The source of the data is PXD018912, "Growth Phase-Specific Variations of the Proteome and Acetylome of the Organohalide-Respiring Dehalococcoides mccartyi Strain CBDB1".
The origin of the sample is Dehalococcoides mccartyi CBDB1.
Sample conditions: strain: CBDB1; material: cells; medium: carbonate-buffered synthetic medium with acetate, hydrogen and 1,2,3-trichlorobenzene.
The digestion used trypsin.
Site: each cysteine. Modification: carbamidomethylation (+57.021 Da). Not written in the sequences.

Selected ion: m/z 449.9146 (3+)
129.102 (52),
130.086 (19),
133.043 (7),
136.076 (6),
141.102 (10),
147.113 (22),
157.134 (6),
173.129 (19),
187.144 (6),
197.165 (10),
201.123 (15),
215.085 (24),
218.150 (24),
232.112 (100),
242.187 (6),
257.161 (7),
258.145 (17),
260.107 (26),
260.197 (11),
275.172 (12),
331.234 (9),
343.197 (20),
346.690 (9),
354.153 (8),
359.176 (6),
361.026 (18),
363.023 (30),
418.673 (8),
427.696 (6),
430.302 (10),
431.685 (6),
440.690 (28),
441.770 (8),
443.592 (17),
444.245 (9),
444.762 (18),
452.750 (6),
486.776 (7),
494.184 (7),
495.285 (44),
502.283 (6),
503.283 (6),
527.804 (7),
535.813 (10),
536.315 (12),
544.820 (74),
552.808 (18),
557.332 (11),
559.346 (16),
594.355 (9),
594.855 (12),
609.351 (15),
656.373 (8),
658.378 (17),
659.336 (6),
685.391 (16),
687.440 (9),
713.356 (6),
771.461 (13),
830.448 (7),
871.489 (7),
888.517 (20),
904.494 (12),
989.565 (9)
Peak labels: 232.112 is a2, 544.820 is y10++, 129.102 is y1-H2O, 495.285 is y9++, 260.107 is b2, 218.150 is y2, 147.113 is y1, 888.517 is y8, 130.086 is y1-NH3, 444.762 is y8++, 258.145 is int KE, 559.346 is y5, 201.123 is y2-NH3, 536.315 is y10-H2O++ iso1, 594.855 is y11++ iso1, 430.302 is y4, 535.813 is y10-H2O++, 444.245 is p-NH3+++, 331.234 is y3, 989.565 is y9, 594.355 is y11++, 687.440 is y6, 486.776 is y9-NH3++, 133.043 is a1, 871.489 is y8-NH3, 359.176 is b3
Candidate peptides:
1. CVVTSNKEVIAK - 0.99
Modifications: only the fixed ones
Theoretical neutral mass: 1346.7228 Da
Share of listed intensity explained: 56%
Source protein: Homoserine dehydrogenase (metM, A0A916NVK2)
Taxon: Dehalococcoides mccartyi